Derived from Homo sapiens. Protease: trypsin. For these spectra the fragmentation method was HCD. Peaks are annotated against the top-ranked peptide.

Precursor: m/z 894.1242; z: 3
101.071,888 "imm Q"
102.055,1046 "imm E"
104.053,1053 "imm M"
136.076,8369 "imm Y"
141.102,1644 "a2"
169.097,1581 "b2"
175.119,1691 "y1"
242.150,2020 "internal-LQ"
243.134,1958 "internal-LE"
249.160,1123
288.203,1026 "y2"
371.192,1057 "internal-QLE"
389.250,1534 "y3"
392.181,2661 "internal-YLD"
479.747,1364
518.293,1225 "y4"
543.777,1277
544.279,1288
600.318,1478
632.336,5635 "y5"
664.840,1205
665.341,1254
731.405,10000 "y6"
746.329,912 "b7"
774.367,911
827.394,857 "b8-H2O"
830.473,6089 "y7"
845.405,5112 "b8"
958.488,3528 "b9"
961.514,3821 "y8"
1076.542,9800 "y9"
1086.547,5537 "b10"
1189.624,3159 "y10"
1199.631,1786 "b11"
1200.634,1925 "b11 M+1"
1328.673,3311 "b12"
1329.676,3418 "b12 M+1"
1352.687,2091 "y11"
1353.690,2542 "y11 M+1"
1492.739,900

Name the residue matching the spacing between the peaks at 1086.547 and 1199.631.
The gap is 113.084, which matches leucine or isoleucine (L/I), residue mass 113.084.

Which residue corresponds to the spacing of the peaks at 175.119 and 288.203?
The residue matching the gap of 113.084 is leucine or isoleucine (L/I), residue mass 113.084.

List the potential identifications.
APPTYDTVLQLEYLDMVVNETLR (0.98)

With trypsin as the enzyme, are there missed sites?
No missed sites.

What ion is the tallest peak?
Assignment for m/z 731.405: y6, i.e. the last 6 residues (VNETLR), charge 1+.

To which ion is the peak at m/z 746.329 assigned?
Ion b7 is the peak at m/z 746.329: the first 7 residues (APPTYDT), charge 1+.

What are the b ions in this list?
b2, b7, b8, b9, b10, b11 and b12.